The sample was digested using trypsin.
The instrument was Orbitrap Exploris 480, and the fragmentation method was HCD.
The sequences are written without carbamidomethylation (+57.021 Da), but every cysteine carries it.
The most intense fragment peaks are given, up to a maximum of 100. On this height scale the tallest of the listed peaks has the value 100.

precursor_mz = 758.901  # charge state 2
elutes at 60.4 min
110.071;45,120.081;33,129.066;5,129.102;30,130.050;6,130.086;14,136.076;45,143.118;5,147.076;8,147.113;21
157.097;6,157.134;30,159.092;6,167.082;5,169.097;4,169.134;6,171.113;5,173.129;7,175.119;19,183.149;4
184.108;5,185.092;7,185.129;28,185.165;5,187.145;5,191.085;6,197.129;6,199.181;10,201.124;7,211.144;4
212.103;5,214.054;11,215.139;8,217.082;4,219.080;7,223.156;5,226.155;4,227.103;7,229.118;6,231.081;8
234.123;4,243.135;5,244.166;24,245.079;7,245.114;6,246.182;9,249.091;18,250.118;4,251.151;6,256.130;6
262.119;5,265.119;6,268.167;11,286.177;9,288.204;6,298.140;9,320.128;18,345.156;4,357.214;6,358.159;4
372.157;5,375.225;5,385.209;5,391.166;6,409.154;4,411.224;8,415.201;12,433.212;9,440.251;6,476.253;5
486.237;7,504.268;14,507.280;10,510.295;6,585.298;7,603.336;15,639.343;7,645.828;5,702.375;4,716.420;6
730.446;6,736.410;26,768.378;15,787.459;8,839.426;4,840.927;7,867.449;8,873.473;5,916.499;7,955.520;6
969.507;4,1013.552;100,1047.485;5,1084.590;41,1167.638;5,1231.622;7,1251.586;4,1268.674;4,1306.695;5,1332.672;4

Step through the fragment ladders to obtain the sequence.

Taking the precursor at m/z 758.901 with its charge of 2+, we get a neutral mass of 1515.787 Da.

For the y series, read from the C-terminus and start from water plus a proton (19.018):
y1 147.113: +128.095 = K
y2 246.182: +99.069 = V
y3 375.225: +129.043 = E
y4 504.268: +129.043 = E
y5 603.336: +99.068 = V
y6 716.420: +113.084 = L/I
y7 787.459: +71.039 = A
y8 916.499: +129.040 = E
y10 1084.590: +168.091 = a gap, perhaps A + P
y11 1231.622: +147.032 = M(+15.99)
y12 1332.672: +101.050 = T
From the last y ion to the whole peptide (MH+): 184.12 = a gap, perhaps A + L/I

b fragments, read from the N-terminus, starting with one proton (1.007):
b2 185.129: +184.122 = a gap, perhaps A + L/I
b3 286.177: +101.048 = T
b4 433.212: +147.035 = M(+15.99)

Combined: {184.122}TM(ox){168.091}EALVEEVK. These steps give only the mass of each gap. Each L may be isoleucine.

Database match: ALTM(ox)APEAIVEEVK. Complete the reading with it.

184.122: AL, 184.121 by calculation
168.091: AP, 168.090 by calculation
Peptide mass: 1515.785 Da (calculated).

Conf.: 99%
Fragment matches: 147.113: y1 | 246.182: y2 | 375.225: y3 | 504.268: y4 | 603.336: y5 | 716.420: y6 | 787.459: y7 | 916.499: y8 | 507.280: y9++ | 1084.590: y10 | 1231.622: y11 | 1332.672: y12 | 185.129: b2 | 286.177: b3 | 433.212: b4 | 129.102: y1-H2O | 130.086: y1-NH3 | 357.214: y3-H2O | 1268.674: y12-CH4SO | 268.167: b3-H2O | 415.201: b4-H2O | 440.251: b5-CH4SO | 486.237: b5-H2O | 1306.695: b13-CH4SO | 157.134: a2 | 298.140: internal APE | 320.128: internal TM(ox)A | 358.159: internal VEE | 411.224: internal PEAI | 510.295: internal PEAIV